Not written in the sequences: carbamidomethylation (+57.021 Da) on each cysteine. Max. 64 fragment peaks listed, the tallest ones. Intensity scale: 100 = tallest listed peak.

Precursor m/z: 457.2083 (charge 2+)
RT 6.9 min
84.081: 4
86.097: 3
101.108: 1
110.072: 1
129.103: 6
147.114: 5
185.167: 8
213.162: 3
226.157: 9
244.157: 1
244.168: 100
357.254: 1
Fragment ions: none made
Top candidate: no peptide assigned
Neutral mass: 912.402 Da

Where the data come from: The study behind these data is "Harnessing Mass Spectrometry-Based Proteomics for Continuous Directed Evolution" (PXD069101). Taxonomy: Saccharomyces cerevisiae. Conditions of this sample: method: nano C18 LC, Orbitrap Fusion DDA, label-free. Proteins were subjected to digestion with trypsin. Fragmentation was done with HCD.